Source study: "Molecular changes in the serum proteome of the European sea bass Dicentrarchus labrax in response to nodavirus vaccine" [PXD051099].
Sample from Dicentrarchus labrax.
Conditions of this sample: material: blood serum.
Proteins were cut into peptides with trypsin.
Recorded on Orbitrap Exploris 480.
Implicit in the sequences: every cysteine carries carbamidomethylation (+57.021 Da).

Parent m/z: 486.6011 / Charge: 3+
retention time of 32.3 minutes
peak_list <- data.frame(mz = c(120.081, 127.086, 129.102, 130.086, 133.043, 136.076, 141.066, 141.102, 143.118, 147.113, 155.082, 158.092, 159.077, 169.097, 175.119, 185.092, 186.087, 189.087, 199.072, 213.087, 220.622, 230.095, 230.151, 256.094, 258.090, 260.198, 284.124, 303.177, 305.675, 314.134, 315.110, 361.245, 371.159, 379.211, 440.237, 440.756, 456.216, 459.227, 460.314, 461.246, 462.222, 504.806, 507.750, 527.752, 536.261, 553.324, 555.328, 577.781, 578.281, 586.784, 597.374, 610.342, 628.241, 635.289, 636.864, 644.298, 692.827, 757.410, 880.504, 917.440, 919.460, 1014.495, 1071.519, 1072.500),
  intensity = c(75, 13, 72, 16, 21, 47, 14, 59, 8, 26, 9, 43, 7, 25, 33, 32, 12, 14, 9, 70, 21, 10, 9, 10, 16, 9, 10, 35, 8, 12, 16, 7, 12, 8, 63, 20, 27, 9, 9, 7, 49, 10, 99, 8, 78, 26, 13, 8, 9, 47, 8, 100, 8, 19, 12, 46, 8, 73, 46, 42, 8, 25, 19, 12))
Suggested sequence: NAYTKPWHVTLK, secure, 99%
Modifications: none
Mass error: -0.8 ppm
Bonds covered: 9 of 11
Source protein: C3/C5 convertase (si:ch1073-280e3.1, A0A8P4GG53)
Residues: 503-514
Organism: Dicentrarchus labrax
Neutral mass: 1456.781 Da
Stretches of unproven order: N1-A2, P6-W7
Identified fragments:
129.10,y(1)-H2O
130.09,y(1)-NH3
136.08,Y immonium
147.11,y(1)
158.09,a(2)
186.09,b(2)
260.20,y(2)
361.25,y(3)
440.76,y(7)++
460.31,y(4)
504.81,y(8)++
555.33,y(9)++
597.37,y(5)
636.86,y(10)++
880.50,y(7)